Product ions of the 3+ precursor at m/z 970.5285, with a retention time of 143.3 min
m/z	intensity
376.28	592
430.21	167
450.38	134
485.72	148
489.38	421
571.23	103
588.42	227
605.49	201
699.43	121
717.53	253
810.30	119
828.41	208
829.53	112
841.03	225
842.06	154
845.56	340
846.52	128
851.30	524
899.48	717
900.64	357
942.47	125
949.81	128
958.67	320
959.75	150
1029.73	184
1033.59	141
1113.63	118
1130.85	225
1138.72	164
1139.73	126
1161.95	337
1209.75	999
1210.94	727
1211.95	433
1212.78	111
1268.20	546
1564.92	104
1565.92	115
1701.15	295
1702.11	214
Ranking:
- [+229.1629]-EAPATEAAPAAPMNEVTALQEVLK[+229.1629] - almost certain, 99%
Theoretical neutral mass: 2908.5622 Da; Precursor error: +0.5 ppm; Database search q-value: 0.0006; Protein's organism: Paratrimastix pyriformis; Measured neutral mass: 2908.564 Da; Specificity: one end was not made by the enzyme; Stretches of unproven order: E1-A2, P3-T5, A8-A10, P12-E15
Fragment assignments:
376.28	592	y1
430.21	167	b2
450.38	134	b7^2+
485.72	148	unassigned
489.38	421	y2
571.23	103	unassigned
588.42	227	y3
605.49	201	b11^2+
699.43	121	b5
717.53	253	y4
810.30	119	unassigned
828.41	208	b6
829.53	112	b6 M+1
841.03	225	b15^2+
842.06	154	unassigned
845.56	340	y5
846.52	128	y5 M+1
851.30	524	y13^2+
899.48	717	b7
900.64	357	b7 M+1
942.47	125	a8
949.81	128	unassigned
958.67	320	y6
959.75	150	y6 M+1
1029.73	184	y7
1033.59	141	unassigned
1113.63	118	y8-NH3
1130.85	225	y8
1138.72	164	b10
1139.73	126	b10 M+1
1161.95	337	b21^2+
1209.75	999	b11
1210.94	727	b11 M+1
1211.95	433	unassigned
1212.78	111	unassigned
1268.20	546	unassigned
1564.92	104	unassigned
1565.92	115	unassigned
1701.15	295	unassigned
1702.11	214	unassigned

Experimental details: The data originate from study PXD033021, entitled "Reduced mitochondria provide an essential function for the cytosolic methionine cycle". The analysed material came from Paratrimastix pyriformis. Sample details: material: cells; tmt channels: differential centrifugation subcellular fractions (LOPIT). Cleaved with trypsin. Spectra were acquired by CID fragmentation; the instrument was Orbitrap Fusion. Fragment masses are of low resolution, good to about 0.5 m/z.